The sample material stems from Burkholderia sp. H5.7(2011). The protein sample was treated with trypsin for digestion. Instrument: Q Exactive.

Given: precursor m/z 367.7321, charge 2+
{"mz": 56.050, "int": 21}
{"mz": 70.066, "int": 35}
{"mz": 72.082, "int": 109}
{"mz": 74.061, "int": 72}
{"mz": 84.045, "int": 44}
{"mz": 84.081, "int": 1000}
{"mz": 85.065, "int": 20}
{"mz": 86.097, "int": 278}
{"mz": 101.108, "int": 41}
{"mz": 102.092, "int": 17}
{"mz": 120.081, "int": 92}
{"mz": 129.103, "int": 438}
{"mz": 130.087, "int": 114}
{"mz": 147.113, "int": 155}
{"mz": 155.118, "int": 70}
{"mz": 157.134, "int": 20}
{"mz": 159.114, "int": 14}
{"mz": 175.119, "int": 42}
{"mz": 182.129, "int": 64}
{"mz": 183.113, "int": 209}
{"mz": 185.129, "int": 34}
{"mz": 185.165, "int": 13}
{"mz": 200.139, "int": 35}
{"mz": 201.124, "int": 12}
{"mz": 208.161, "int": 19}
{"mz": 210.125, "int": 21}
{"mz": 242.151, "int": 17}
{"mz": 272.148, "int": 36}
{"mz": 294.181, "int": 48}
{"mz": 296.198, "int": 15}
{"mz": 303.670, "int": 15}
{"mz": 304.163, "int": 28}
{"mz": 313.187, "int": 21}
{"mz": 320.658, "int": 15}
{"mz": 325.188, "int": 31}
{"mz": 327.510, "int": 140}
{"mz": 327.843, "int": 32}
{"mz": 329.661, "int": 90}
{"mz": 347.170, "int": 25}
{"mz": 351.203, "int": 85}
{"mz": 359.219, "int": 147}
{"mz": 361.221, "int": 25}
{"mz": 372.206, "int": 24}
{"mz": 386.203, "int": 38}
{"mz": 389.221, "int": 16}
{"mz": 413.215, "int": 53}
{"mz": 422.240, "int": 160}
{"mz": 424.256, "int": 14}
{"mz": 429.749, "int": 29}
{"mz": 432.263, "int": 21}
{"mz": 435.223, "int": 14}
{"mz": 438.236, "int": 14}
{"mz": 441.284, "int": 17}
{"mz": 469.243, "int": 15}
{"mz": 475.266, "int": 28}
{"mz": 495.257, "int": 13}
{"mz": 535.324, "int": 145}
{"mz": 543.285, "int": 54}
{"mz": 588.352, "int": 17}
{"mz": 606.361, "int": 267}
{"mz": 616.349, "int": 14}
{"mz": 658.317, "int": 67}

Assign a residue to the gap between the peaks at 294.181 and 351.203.
The distance between the peaks is 57.022, which fits the residue mass of glycine (G), 57.021.

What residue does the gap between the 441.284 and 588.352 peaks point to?
The residue mass of phenylalanine (F) is 147.068, which matches the gap of 147.068.

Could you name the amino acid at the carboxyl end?
Lysine [K].

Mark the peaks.
mz,ion
147.113,y1+
294.181,y2+
351.203,y3+
422.240,y4+
535.324,y5+
606.361,y6+
200.139,b2+
441.284,b5+
588.352,b6+
129.103,y1-H2O+
130.087,y1-NH3+
182.129,b2-H2O+
183.113,b2-NH3+
296.198,b3-NH3+
424.256,b5-NH3+
101.108,a1+
359.219,prec-NH3++
242.151,int. IAG
313.187,int. AIAG
389.221,int. IAGF
84.081,imm(K-NH3)
86.097,imm(L/I)
120.081,imm(F)

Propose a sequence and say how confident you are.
{"KAIAGFK": "99%"}

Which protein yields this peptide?
Large ribosomal subunit protein uL5 (rplE, A0A8I1DS95, Burkholderia cepacia), residues 72 to 78 (other genes whose proteins hold it: 1).

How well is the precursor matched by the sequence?
Expected m/z 367.7316; deviation +1.3 ppm.